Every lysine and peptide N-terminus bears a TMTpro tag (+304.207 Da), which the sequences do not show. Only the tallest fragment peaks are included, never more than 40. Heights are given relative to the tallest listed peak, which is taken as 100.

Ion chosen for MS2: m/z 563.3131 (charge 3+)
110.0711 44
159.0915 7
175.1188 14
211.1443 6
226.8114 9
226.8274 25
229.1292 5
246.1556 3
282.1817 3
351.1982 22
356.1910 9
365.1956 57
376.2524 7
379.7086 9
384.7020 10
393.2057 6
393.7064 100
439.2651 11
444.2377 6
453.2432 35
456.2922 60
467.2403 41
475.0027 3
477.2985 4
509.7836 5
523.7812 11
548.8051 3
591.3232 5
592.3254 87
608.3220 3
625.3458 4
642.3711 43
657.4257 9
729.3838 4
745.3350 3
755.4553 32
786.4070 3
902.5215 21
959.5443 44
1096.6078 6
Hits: {"ATDHGFLWPIAR": "99%"}
Mods: only the fixed ones
Molecular formula: C73[13C]7H119N19[15N]2O19
Error: +0.5 ppm
Cleavages seen: 10 of 11
From protein: Putative glycosyltransferase (capM1, Q6MPX6)
Organism: Bdellovibrio bacteriovorus
Marked peaks:
imm. H	110.0711
imm. W	159.0915
y(1)	175.1188
int. PI	211.1443
y(2)-NH3	229.1292
y(2)	246.1556
int. PIA	282.1817
b(4)-H2O^2	356.1910
b(4)^2	365.1956
b(1)	376.2524
b(5)-H2O^2	384.7020
b(5)^2	393.7064
y(4)-NH3	439.2651
y(4)	456.2922
b(6)^2	467.2403
b(2)	477.2985
b(7)^2	523.7812
y(9)^2	548.8051
b(3)	592.3254
y(5)-NH3	625.3458
y(5)	642.3711
b(4)	729.3838
y(6)	755.4553
b(5)	786.4070
y(7)	902.5215
y(8)	959.5443
y(9)	1096.6078

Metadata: The origin of the sample is Bdellovibrio bacteriovorus HD100. Recorded for this sample: strain: HD100 and K-12 MG1655; material: cell pellet; genotype: wild type; medium: Ca/HEPES buffer. Proteins were cut into peptides with trypsin. Acquisition instrument: Orbitrap Fusion Lumos.